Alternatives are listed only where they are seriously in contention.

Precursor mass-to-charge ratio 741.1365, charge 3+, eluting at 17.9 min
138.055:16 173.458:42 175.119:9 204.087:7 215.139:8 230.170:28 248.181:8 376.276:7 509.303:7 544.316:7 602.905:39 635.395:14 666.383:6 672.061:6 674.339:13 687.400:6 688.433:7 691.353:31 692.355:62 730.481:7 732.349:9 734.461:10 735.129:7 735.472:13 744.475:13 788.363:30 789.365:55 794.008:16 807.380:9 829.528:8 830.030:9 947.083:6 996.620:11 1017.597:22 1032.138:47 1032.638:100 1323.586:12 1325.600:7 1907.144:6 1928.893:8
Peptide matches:
#1 (tmt)-VK(tmt)ESDK(tmt)LVATSK(tmt) (confidence 0.99)
Elemental formula: C88[13C]16H181N19[15N]4O28
Calculated monoisotopic mass: 2220.3865 Da
Explained intensity: 26%
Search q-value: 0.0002
Protein: Sorting nexin-9 (SNX9, Q9Y5X1)
Order not fixed by the main ion series: K2-D5, K6-L7, T10-S11
Fragment matches: tag ion at 230.170; y1+ at 376.276; b5++ at 509.303; y7++ at 602.905; y4+ at 635.395; y5+ at 734.461; precursor-H2O+++ at 735.129; b7++ at 744.475; b8++ at 794.008; b9++ at 829.528; b9++ isotope at 830.030; y11++ at 947.083; b5+ at 1017.597

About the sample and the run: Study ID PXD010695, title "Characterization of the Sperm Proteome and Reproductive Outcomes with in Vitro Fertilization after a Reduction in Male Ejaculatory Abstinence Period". The sample is from Homo sapiens. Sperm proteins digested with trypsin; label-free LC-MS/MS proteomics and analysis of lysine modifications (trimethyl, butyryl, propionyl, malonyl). Conditions of this sample: material: sperm from semen; clinical group: normal. The digest was prepared with trypsin. Fragmentation by HCD; spectra measured on Orbitrap Fusion.